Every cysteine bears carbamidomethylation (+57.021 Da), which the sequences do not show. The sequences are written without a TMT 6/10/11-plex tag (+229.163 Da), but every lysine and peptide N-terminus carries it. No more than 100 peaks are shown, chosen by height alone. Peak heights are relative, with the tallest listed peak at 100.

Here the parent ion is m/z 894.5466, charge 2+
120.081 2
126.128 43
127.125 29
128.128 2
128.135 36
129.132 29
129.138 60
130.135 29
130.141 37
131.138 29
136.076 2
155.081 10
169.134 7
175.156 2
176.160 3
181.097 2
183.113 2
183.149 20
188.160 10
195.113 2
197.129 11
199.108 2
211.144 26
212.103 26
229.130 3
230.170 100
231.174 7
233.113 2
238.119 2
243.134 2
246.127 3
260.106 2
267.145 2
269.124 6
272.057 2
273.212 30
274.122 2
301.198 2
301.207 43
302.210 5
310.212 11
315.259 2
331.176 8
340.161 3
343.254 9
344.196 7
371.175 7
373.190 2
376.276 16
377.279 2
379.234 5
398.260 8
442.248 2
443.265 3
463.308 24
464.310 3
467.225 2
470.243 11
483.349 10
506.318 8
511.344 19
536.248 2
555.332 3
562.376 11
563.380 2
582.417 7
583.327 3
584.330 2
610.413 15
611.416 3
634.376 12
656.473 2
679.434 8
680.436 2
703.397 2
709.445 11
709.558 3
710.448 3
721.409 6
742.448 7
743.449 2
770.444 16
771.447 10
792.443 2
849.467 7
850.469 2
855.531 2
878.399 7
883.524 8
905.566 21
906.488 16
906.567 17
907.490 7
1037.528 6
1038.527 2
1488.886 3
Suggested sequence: APLVCLPVFVSK (0.99)
PTMs: only the fixed ones
Chemical formula: C79[13C]8H144N16[15N]2O19S
Calculated monoisotopic mass: 1787.0785 Da
Explained intensity: 73%
Backbone bonds with an ion: 10 of 11
Neutral mass: 1787.079 Da
Order not fixed by the main ion series: P7-V8
Fragment annotation: 376.28 [y1]; 463.31 [y2]; 562.38 [y3]; 709.45 [y4]; 905.57 [y6]; 301.21 [b1]; 398.26 [b2]; 511.34 [b3]; 610.41 [b4]; 770.44 [b5]; 883.52 [b6]; 273.21 [a1]; 483.35 [a3]; 582.42 [a4]; 742.45 [a5]; 855.53 [a6]; 310.21 [int PLV]; 344.20 [int PVF]; 371.18 [int CLP]; 373.19 [int LVC]; 443.27 [int PVFV]; 470.24 [int PLVC]; 583.33 [int PLVCL]; 120.08 [immonium F]; 230.17 [tag ion]; 126.13 [reporter]; 127.13 [reporter]; 128.13 [reporter]; 128.14 [reporter]; 129.13 [reporter]; 129.14 [reporter]; 130.14 [reporter]; 130.14 [reporter]; 131.14 [reporter]; 231.17 [tag ion isotope]; 302.21 [b1 isotope]; 377.28 [y1 isotope]; 464.31 [y2 isotope]; 563.38 [y3 isotope]; 584.33 [int PLVCL isotope]; 611.42 [b4 isotope]; 710.45 [y4 isotope]; 743.45 [a5 isotope]; 771.45 [b5 isotope]; 906.57 [y6 isotope]
Probably mixed in: LYQSAGGMPGGMPGGFPGGGAPPSGGASSGPTIEEVD (4+, m/z 894.67): 233.11 [y2]; 506.32 [b2]; 634.38 [b3]; 721.41 [b4]; 792.44 [b5]; 849.47 [b6]; 906.49 [b7]; 1037.53 [b8]

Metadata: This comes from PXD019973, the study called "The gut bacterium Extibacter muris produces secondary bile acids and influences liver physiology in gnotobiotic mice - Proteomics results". Sample origin: Mus musculus. Sample details: material: liver. The proteins were cleaved with trypsin. Mass spectrometer: Q Exactive HF.